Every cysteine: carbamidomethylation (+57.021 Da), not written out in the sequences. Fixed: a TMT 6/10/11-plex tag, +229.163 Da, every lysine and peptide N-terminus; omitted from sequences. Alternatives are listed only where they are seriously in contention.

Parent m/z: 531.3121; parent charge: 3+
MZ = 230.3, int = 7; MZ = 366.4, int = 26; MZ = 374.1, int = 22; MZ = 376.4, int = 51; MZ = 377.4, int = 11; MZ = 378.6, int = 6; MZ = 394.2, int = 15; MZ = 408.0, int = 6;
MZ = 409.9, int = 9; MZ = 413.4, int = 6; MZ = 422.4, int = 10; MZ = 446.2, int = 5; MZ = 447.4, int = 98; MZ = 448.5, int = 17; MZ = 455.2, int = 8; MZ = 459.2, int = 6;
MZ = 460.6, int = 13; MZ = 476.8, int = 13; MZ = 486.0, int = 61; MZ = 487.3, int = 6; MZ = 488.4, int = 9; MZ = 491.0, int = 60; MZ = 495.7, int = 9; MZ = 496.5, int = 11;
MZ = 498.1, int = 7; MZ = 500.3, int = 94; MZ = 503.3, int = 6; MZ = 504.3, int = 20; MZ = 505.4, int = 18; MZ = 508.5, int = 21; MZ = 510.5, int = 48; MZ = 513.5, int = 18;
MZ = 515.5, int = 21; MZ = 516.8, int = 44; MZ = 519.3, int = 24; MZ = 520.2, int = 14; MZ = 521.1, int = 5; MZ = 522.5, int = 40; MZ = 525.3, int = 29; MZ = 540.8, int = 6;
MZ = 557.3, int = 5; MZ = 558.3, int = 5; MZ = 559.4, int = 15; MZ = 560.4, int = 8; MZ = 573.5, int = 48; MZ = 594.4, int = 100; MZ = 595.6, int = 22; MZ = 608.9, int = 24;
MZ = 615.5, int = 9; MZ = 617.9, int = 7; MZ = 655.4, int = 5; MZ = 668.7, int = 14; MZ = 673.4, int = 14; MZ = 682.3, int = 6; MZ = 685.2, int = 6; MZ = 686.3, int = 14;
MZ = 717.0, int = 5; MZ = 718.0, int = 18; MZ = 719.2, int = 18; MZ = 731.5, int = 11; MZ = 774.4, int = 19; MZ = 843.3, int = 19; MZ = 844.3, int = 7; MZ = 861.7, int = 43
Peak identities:
y1 +K 376.4
y2 +A 447.4
y3 +F 594.4
y4 +H 731.5
y4^2 366.4
y5^2 +S 409.9
y6^2 +T 460.6
y7^2 +I 516.8
y9^2 +TT 617.9
b2 +QT 459.2
b4 +TI 673.4
b5 +T 774.4
b6 +S 861.7
b8^2 +HF 573.5
b4-H2O 655.4
b6-H2O^2 422.4
b7-H2O^2 491.0
b9^2 or y9-H2O^2 608.9
y1 isotope 377.4
y2 isotope 448.5
What it could be: {"QTTITSHFAK": 0.99}
PTMs: only the fixed ones
Chemical formula: C66[13C]8H120N16[15N]2O20
Share of listed intensity explained: 46%
Bonds covered: 9 of 9
From protein: DNA (cytosine-5)-methyltransferase 1 (DNMT1, P26358)
Measured neutral mass: 1590.914 Da
Order not fixed by the main ion series: none

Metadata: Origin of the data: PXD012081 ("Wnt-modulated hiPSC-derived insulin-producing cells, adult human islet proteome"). The biological source of the sample is Homo sapiens. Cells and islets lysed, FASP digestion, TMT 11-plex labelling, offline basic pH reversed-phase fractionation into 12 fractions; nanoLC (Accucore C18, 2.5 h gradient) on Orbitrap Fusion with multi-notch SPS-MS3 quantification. Sample conditions: run type: fraction series; material: hiPSC-derived pancreatic endocrine cells and adult pancreatic islets (mixed in TMT pool); extract: basic pH reversed-phase peptide fraction. Digestion enzyme: trypsin. The measurements used Orbitrap Fusion as the mass spectrometer and CID for fragmentation. Low-resolution MS/MS; allow 0.5 m/z on fragment masses.